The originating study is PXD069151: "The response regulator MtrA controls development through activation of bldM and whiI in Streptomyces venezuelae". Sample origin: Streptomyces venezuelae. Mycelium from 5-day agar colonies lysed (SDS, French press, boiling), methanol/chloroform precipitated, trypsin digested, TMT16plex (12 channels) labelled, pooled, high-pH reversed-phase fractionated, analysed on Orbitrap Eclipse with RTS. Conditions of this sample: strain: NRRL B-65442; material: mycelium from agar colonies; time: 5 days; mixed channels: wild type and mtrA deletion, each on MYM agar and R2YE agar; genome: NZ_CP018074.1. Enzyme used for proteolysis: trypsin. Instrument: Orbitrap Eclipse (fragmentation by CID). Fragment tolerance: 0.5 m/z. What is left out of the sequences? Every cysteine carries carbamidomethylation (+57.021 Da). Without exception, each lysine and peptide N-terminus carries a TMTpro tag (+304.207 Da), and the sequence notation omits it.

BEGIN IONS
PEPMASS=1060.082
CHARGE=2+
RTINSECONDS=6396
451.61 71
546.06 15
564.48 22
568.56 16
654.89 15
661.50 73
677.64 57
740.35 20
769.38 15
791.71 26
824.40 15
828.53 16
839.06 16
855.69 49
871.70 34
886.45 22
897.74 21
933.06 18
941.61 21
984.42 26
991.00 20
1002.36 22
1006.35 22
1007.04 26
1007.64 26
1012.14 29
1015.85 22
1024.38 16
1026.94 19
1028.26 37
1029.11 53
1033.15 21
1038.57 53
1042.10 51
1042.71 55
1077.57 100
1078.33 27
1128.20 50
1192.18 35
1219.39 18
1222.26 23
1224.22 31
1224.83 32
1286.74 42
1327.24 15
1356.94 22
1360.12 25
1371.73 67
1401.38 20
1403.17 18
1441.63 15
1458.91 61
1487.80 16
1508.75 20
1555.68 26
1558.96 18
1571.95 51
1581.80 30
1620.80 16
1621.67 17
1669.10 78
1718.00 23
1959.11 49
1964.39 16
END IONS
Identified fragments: 451.61 -> y1 +K | 564.48 -> y2 +L | 677.64 -> y3 +I | 1042.71 -> y6 +FFA | 1286.74 -> y8 +ED | 1458.91 -> y10 +GD | 1571.95 -> y11 +I | 661.50 -> b3 +NEI | 1077.57 -> b7 | 1224.83 -> b8 +F | 1371.73 -> b9 +F | 1555.68 -> b11 +AI | 1669.10 -> b12 +L
Suggested sequence: NEIGDEDFFAILK
Confidence in the match: confident, 99%
Elemental formula: C85[13C]14H153N17[15N]4O29 | Intensity explained: 37% | From protein: Aminopeptidase N (DEJ46_06865, A0A5P2APP7) | Protein's organism: Streptomyces venezuelae | Observed mass: 2118.149 Da